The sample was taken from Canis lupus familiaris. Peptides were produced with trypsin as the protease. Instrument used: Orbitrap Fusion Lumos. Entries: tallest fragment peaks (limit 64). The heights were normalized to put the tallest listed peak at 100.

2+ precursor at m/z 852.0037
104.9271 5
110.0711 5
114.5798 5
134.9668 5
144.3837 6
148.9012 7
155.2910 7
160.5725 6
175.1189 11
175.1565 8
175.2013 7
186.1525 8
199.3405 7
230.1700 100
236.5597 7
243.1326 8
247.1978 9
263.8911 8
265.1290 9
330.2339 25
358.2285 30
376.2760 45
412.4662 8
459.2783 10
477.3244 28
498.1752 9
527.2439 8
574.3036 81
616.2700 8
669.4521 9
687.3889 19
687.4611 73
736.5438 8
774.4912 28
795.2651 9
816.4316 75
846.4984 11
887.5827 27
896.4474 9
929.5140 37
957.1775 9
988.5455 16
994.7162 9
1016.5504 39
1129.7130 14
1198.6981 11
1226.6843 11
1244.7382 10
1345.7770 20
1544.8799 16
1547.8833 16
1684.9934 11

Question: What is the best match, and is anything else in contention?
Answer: [TMT6plex]-QTDLELSPLTK[TMT6plex] (almost certain)

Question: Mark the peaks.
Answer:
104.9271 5 ?
110.0711 5 ?
114.5798 5 ?
134.9668 5 ?
144.3837 6 ?
148.9012 7 ?
155.2910 7 ?
160.5725 6 ?
175.1189 11 ?
175.1565 8 ?
175.2013 7 ?
186.1525 8 ?
199.3405 7 ?
230.1700 100 intact tag
236.5597 7 ?
243.1326 8 internal-LE
247.1978 9 ?
263.8911 8 ?
265.1290 9 ?
330.2339 25 a1
358.2285 30 b1
376.2760 45 y1
412.4662 8 ?
459.2783 10 b2
477.3244 28 y2
498.1752 9 ?
527.2439 8 ?
574.3036 81 b3
616.2700 8 ?
669.4521 9 y4-18
687.3889 19 b4
687.4611 73 y4
736.5438 8 ?
774.4912 28 y5
795.2651 9 ?
816.4316 75 b5
846.4984 11 ?
887.5827 27 y6
896.4474 9 ?
929.5140 37 b6
957.1775 9 ?
988.5455 16 ?
994.7162 9 ?
1016.5504 39 b7
1129.7130 14 y8
1198.6981 11 a9
1226.6843 11 b9
1244.7382 10 y9
1345.7770 20 y10
1544.8799 16 ?
1547.8833 16 ?
1684.9934 11 ?